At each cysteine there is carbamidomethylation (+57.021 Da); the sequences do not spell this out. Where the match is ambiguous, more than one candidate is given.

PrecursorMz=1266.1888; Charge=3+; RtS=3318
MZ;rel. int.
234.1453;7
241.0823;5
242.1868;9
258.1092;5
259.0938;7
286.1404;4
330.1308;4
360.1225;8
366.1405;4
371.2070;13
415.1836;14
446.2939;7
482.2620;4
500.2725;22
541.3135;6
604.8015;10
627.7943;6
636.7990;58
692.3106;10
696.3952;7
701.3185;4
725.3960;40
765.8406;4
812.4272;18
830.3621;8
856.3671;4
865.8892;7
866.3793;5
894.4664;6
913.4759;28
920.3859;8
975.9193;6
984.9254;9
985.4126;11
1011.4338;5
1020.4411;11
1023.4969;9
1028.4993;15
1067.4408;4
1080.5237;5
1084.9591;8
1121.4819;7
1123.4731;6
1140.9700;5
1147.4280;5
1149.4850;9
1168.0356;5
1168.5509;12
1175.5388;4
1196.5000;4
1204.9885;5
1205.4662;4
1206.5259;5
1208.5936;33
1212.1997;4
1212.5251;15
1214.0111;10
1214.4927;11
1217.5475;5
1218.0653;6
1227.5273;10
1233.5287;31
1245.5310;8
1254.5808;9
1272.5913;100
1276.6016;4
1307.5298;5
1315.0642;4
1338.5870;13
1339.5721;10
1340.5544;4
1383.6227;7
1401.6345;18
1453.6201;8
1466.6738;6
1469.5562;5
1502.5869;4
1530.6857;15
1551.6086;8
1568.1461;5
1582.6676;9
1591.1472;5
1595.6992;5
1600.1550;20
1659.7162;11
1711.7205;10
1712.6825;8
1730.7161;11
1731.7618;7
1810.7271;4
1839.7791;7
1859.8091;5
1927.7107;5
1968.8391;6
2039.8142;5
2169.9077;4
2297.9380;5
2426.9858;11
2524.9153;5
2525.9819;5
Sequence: IKEEPVS[Phospho]EEGEEDEEQEAEEEPM[Oxidation]DTSPSGLHSK
How sure: secure
Other contenders: none
Calculated mass: 3795.5354 Da
Share of listed intensity explained: 73%
Bond coverage: 20 of 32
From protein: DNA-directed RNA polymerase III subunit RPC5 (POLR3E, Q9NVU0)
Residues whose order the peaks leave open: I1-K2, P5-V6, S7-E9, G10-E11, E12-D13, E14-Q16, P27-S28, G29-L30, S32-K33
Fragment matches: 234.1453 y2 | 371.2070 y3 | 541.3135 y5 | 725.3960 y7 | 812.4272 y8 | 913.4759 y9 | 1028.4993 y10 | 1175.5388 y11 | 1272.5913 y12 | 636.7990 y12++ | 1401.6345 y13 | 701.3185 y13++ | 1530.6857 y14 | 765.8406 y14++ | 1659.7162 y15 | 830.3621 y15++ | 865.8892 y16++ | 1859.8091 y17 | 1123.4731 y20++ | 242.1868 b2 | 500.2725 b4 | 696.3952 b6 | 1121.4819 b9 | 1307.5298 b11 | 1551.6086 b13 | 1208.5936 y12-CH4SO | 1254.5808 y12-H2O | 604.8015 y12-CH4SO++ | 627.7943 y12-H2O++ | 1383.6227 y13-H2O | 692.3106 y13-H2O++ | 1466.6738 y14-CH4SO | 1600.1550 y29-H3PO4++ | 482.2620 b4-H2O | 894.4664 b8-H3PO4 | 1023.4969 b9-H3PO4 | 1080.5237 b10-H3PO4 | 1453.6201 b13-H3PO4 | 1582.6676 b14-H3PO4 | 1711.7205 b15-H3PO4 | 856.3671 b15-H3PO4++ | 1839.7791 b16-H3PO4 | 920.3859 b16-H3PO4++ | 1968.8391 b17-H3PO4 | 984.9254 b17-H3PO4++ | 1020.4411 b18-H3PO4++ | 1084.9591 b19-H3PO4++ | 2297.9380 b20-H3PO4 | 1149.4850 b20-H3PO4++ | 2426.9858 b21-H3PO4 | 1214.0111 b21-H3PO4++ | 1233.5287 prec-H3PO4+++ | 241.0823 int(EE-H2O) | 258.1092 int(EQ) | 259.0938 int(EE) | 286.1404 int(TSP) | 330.1308 int(EAE) | 360.1225 int(PM[Oxidation]D)

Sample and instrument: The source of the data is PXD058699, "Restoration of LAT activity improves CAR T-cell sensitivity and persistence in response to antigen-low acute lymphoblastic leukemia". This sample is of Homo sapiens origin. The proteins underwent trypsin digestion. Spectra from Q Exactive HF-X, fragmentation method HCD.